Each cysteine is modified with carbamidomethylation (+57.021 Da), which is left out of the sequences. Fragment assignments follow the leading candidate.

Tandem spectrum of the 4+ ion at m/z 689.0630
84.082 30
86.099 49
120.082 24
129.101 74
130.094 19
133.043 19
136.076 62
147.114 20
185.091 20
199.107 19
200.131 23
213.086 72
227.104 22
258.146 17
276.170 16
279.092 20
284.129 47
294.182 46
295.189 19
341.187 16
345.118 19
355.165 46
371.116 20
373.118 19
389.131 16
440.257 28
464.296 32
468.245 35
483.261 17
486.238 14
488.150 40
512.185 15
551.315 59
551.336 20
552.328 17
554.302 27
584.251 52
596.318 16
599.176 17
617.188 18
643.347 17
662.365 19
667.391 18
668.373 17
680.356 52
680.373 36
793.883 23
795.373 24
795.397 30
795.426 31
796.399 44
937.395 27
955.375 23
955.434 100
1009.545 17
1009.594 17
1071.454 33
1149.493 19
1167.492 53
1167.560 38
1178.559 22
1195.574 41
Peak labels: 84.082 -> K-17 immonium, 86.099 -> L/I immonium, 120.082 -> F immonium, 129.101 -> y1-18, 133.043 -> C(cam) immonium, 136.076 -> Y immonium, 147.114 -> y1, 185.091 -> internal DP-28, 199.107 -> internal PE-28, 213.086 -> internal DP, 227.104 -> internal PE, 258.146 -> internal SGL, 276.170 -> y2-18, 294.182 -> y2, 355.165 -> internal PEGA, 373.118 -> internal PDC, 389.131 -> internal DESG, 468.245 -> internal PEGAL, 483.261 -> b5, 551.315 -> y5, 554.302 -> b6, 584.251 -> y10^2, 617.188 -> internal PDCDE, 680.356 -> y6, 793.883 -> b15^2, 795.397 -> y7, 795.426 -> b8, 937.395 -> y8-18, 955.434 -> y8, 1149.493 -> y10-18, 1167.492 -> y10, 1178.559 -> b12-17, 1195.574 -> b12
Shortlist: {"AKPEGALQNNDGLYDPDCDESGLFK": "high, 90%"}
Mods: only the fixed ones
Elemental formula: C117H177N31O44S
Theoretical neutral mass: 2752.2286 Da
Error: -2.1 ppm
Residues whose order the peaks leave open: A1-G5, L7-Q8, N9-G12, L13-D15, P16-D17, S21-L23

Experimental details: Species of origin: Homo sapiens. Shotgun proteome profiling of a human induced pluripotent stem cell line using a long monolithic silica C18 column without prefractionation. Replicate injections were measured to build a protein database; no experimental comparison is designed. Tryptic peptides from 4 µg cell lysate, injected onto 2 m monolithic silica C18 capillary column (100 µm i.d.), 8 h gradient at 500 nL/min, TripleTOF 5600. The sample: material: induced pluripotent stem cells; strain: 32R1-P32. The protein sample was treated with trypsin for digestion. For these measurements the instrument was TripleTOF 5600.